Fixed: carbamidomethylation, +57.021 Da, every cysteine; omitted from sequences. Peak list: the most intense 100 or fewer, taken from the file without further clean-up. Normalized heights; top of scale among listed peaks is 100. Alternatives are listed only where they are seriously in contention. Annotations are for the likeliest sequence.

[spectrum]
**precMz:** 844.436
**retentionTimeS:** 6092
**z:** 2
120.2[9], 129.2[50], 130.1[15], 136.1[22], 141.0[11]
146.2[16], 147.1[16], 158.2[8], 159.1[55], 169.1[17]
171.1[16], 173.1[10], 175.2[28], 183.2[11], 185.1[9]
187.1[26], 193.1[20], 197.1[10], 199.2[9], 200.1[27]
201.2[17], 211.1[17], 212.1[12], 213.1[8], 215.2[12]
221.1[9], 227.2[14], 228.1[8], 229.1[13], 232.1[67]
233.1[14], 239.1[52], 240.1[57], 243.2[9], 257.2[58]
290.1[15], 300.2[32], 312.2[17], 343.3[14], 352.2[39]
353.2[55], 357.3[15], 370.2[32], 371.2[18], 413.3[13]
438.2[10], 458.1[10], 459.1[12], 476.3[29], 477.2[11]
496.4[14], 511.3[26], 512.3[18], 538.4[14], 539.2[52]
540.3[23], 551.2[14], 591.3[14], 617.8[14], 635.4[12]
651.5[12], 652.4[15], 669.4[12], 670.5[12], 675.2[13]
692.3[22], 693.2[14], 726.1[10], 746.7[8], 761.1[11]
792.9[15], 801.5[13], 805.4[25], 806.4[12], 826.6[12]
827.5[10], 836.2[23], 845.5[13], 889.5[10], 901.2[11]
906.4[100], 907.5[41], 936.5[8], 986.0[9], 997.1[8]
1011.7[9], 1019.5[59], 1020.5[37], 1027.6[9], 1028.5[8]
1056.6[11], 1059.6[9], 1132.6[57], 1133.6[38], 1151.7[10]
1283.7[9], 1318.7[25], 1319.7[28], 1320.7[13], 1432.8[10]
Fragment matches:
175.2,y1
232.1,y2
476.3,y4
591.3,y5
692.3,y6
805.4,y7
906.4,y8
1019.5,y9
1132.6,y10
1318.7,y11
257.2,b2
370.2,b3
669.4,b5
158.2,y1-NH3
215.2,y2-NH3
239.1,b2-H2O
240.1,b2-NH3
352.2,b3-H2O
353.2,b3-NH3
538.4,b4-H2O
539.2,b4-NH3
651.5,b5-H2O
652.4,b5-NH3
229.1,a2
159.1,Imm-W
477.2,y4 isotope
540.3,b4-NH3 isotope
806.4,y7 isotope
907.5,y8 isotope
1020.5,y9 isotope
1133.6,y10 isotope
Proposed peptide: QQLWLITLTDEDGR - 0.99
Modifications: none | Molecular formula: C74H118N20O25 | Monoisotopic mass: 1686.8577 Da | Bond coverage: 11 of 13 | Residues whose order the peaks leave open: E11-D12

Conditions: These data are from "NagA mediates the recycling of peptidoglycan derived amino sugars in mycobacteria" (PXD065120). The sample was prepared from Mycolicibacterium smegmatis. Sample conditions: material: whole cells; medium: Middlebrook 7H9; time: mid-exponential phase (OD600 0.8); genotype: nagA deletion mutant. Digestion protease: trypsin. The mass spectrometer was Orbitrap Fusion. MS2 resolution: low (0.5 m/z tolerance).